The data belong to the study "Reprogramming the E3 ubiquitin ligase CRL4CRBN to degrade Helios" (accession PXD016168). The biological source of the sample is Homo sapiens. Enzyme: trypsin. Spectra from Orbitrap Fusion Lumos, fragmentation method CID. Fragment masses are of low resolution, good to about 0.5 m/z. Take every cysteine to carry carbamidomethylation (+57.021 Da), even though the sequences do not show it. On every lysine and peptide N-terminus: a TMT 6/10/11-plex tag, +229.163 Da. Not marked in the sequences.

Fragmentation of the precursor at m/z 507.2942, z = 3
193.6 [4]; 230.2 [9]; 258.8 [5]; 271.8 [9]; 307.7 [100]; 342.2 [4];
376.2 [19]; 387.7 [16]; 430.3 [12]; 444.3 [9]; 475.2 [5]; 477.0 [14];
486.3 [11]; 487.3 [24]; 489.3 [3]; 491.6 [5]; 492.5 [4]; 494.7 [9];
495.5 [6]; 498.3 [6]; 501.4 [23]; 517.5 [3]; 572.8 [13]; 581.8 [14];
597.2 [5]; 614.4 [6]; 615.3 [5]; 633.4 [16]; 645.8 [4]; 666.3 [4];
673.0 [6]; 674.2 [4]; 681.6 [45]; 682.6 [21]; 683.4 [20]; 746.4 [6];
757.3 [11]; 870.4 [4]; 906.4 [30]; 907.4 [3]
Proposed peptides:
1) RLDCLEQK (99%)
Formula: C59[13C]8H116N16[15N]2O19S
Mass error: +0.9 ppm
Explained intensity: 57%
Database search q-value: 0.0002
Observed mass: 1518.861 Da
Residues the ladder does not order: L2-D3, E6-Q7
Fragment ions: 193.6 -> b1^2+, 307.7 -> b3^2+, 376.2 -> y1, 387.7 -> b4^2+, 444.3 -> b5^2+, 486.3 -> y2-18, 487.3 -> y2-17, 501.4 -> p-18^3+, 572.8 -> b7^2+, 597.2 -> b3-17, 614.4 -> b3, 633.4 -> y3, 746.4 -> y4, 757.3 -> b4-17, 906.4 -> y5, 907.4 -> y5 iso1